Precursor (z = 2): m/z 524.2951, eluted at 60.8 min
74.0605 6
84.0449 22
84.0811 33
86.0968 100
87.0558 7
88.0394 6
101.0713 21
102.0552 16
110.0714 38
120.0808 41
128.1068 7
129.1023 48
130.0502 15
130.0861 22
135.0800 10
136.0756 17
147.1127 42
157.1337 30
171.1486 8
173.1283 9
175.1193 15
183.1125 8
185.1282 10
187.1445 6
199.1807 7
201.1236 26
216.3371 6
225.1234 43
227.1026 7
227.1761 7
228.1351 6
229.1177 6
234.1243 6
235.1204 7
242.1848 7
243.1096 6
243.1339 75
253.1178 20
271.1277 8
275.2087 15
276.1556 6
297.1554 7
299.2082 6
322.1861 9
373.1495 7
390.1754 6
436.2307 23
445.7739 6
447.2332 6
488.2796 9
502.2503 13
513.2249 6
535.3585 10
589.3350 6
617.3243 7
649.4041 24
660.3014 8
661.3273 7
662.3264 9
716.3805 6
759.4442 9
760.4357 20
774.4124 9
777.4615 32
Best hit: [Acetyl]-DLQNFLKK
P(correct): 0.80
Other candidates: something else (prob. 0.20)
Measured neutral mass: 1046.576 Da
Marked peaks: 86.0968: imm. L/I; 243.1339: a2; 129.1023: y1-H2O; 147.1127: y1; 120.0808: imm. F; 84.0811: imm. K-NH3; 777.4615: y6; 649.4041: y5; 84.0449: imm. Q-NH3; 130.0861: y1-NH3; 101.0713: imm. Q; 253.1178: b2-H2O; 760.4357: y6-NH3; 275.2087: y2; 130.0502: a1; 535.3585: y4; 271.1277: b2; 660.3014: b5; 242.1848: int. LK; 87.0558: imm. N; 513.2249: b4; 390.1754: int. QNF; 88.0394: imm. D; 243.1096: int. QN; 445.7739: y7^2

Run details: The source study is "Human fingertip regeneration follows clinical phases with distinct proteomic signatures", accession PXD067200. In terms of species, the sample is from Homo sapiens. Human fingertip amputations were treated with a silicone finger cap with a reservoir from which wound fluid was collected at regular intervals during regeneration. Wound fluid proteomes were profiled by gel-based LC-MS/MS to characterize four clinically defined regeneration phases (coagulation, hypergranulation, proliferation, epithelialization). Each wound fluid sample was separated on a gel and cut into several regions that were measured separately. The peptides come from proteins digested with trypsin. Run on Q Exactive HF.